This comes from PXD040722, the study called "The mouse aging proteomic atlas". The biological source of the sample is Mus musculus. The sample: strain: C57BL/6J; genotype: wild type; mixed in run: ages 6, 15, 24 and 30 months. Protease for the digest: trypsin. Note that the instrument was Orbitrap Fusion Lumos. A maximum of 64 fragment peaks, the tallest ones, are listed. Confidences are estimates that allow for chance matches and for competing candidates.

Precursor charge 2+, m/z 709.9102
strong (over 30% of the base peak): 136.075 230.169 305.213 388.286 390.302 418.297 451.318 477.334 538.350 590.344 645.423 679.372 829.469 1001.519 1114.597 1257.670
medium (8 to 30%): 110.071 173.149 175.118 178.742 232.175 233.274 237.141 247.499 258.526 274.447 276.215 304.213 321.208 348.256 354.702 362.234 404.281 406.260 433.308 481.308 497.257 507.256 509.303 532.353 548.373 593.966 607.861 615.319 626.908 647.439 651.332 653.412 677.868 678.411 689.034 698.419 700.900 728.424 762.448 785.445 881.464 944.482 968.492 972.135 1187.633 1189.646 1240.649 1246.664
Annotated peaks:
* 451.32 = y1 +K[TMTpro]
* 538.35 = y2 +S
* 728.42 = y3 +W[Trp->Kynurenin]
* 829.47 = y4 +T
* 1001.52 = y6 +GD
* 418.30 = b1 +[TMTpro]-I
* 590.34 = b3 +GD
* 881.46 = b5 +TW[Trp->Kynurenin]
* 968.49 = b6 +S
* 433.31 = y1-H2O
* 390.30 = a1
* 700.90 = parent-H2O²⁺
* 305.21 = cleaved tag
Interpretation: [TMTpro]-IGDTW[Trp->Kynurenin]SK[TMTpro]
Confidence: probable
Calculated mass: 1417.8062 Da
Order not fixed by the main ion series: G2-D3